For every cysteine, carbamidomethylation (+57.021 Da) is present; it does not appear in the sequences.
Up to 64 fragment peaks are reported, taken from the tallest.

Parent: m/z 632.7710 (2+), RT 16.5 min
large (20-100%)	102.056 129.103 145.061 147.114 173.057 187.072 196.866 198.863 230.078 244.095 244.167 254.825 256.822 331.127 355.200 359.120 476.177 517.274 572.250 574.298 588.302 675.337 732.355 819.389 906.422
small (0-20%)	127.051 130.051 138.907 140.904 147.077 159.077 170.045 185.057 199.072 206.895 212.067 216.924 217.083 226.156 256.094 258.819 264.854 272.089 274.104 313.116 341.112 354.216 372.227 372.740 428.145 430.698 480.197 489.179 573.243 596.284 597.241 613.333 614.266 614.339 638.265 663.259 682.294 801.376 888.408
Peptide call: DGGESSGSSEQPK (very high)
Theoretical neutral mass: 1263.5215 Da | Precursor error: +4.7 ppm | Intensity explained: 60% | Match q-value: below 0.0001 | Protein: Heat shock protein SSC1, mitochondrial (SSC1, P83784) | Location: 635-647 | Protein's organism: Candida albicans | Neutral mass: 1263.527 Da | Order not fixed by the main ion series: D1-G2, S9-E10
Fragment matches: b3 (230.078), y9 (906.422), y2 (244.167), b2 (173.057), y8 (819.389), y7 (732.355), internal-GE (187.072), imm(E) (102.056), y1-H2O (129.103), internal-GGE (244.095), y5 (588.302), b4 (359.120), a4 (331.127), y1 (147.114), a2 (145.061), y6 (675.337), y3-NH3 (355.200), internal-GES (274.104), b3-H2O (212.067), b4-H2O (341.112), y2-H2O (226.156), internal-GE-CO (159.077), y3 (372.227), internal-ES (217.083), y3-H2O (354.216), internal-GES-H2O (256.094), internal-ES-H2O (199.072), b5-H2O (428.145), y8-H2O (801.376), y9-H2O (888.408)

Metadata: The sample was obtained from Candida albicans. The sample: material: isolated mitochondria; extract: FASP trypsin digest. Cleaved with trypsin. Measured on LTQ Orbitrap Elite (HCD).